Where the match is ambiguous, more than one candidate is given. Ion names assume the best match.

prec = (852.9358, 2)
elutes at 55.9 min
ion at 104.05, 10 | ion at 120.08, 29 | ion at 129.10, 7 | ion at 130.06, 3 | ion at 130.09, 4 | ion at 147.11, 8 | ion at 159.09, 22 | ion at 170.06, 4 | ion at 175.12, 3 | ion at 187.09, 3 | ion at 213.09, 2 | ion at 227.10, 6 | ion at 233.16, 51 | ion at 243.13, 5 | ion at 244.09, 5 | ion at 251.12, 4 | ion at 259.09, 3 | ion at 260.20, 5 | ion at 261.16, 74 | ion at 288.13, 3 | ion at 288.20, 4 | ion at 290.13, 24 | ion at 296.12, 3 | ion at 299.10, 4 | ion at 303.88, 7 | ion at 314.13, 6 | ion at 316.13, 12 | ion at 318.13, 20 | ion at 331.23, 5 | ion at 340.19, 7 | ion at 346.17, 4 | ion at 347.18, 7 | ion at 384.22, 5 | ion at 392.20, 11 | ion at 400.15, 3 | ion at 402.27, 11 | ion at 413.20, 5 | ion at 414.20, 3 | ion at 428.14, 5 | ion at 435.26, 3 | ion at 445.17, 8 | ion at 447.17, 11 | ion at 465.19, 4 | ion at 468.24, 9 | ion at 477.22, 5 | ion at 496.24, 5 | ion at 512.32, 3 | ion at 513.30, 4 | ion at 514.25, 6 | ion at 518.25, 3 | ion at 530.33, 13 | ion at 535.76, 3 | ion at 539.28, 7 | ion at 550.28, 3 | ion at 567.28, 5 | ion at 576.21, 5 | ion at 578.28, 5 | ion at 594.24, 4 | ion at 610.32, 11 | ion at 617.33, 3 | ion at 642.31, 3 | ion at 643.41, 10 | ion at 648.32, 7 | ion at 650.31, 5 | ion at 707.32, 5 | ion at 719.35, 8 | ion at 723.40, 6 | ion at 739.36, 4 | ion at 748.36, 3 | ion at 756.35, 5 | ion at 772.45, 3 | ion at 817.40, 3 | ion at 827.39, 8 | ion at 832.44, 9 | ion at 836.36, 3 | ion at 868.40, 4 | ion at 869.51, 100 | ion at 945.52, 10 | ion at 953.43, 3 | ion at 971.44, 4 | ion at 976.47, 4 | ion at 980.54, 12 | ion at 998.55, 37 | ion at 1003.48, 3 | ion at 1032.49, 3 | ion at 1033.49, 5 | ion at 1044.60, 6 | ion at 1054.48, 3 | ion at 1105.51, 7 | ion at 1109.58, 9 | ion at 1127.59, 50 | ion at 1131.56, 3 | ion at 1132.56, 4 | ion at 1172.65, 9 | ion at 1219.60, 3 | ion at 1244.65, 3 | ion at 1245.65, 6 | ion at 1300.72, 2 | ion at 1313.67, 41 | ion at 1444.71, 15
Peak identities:
104.05 immonium M
120.08 immonium F
129.10 y1-H2O
130.09 y1-NH3
147.11 y1
159.09 immonium W
227.10 internal EP
233.16 a2
243.13 internal EI
259.09 internal EE
260.20 y2
261.16 b2
288.13 internal WE-CO
290.13 internal MW-CO
316.13 internal WE
318.13 internal MW
331.23 y3
340.19 internal PEI
384.22 internal IQAA
392.20 b3
402.27 y4
435.26 y8^2
445.17 internal WEE
447.17 internal MWE
465.19 internal FMW
468.24 internal PEIQ
513.30 y5-NH3
530.33 y5
539.28 internal PEIQA
550.28 a4
576.21 internal MWEE
578.28 b4
594.24 internal FMWE
610.32 internal PEIQAA
643.41 y6
707.32 b5
772.45 y7
836.36 b6
869.51 y8
980.54 y9-H2O
998.55 y9
1109.58 y10-H2O
1127.59 y10
1313.67 y11
1444.71 y12
Proposed sequence: LFMWEEPEIQAALK 0.99
Calculated monoisotopic mass: 1703.8593 Da; Explained intensity: 74%; Cleavages seen: 12 of 13; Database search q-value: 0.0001; Protein: C->U-editing enzyme APOBEC-2 (APOBEC2, Q9Y235); Location: 154-167; Protein's organism: Homo sapiens; Measured neutral mass: 1703.857 Da

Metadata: The sample derives from Homo sapiens. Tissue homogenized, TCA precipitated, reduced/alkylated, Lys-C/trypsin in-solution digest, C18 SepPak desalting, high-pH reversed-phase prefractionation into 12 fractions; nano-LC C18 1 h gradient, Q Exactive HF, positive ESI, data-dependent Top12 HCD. Recorded for this sample: material: right atrium biopsy; clinical group: mitral valve regurgitation; fraction: 3. Digestion protease: trypsin. Frag. method: HCD.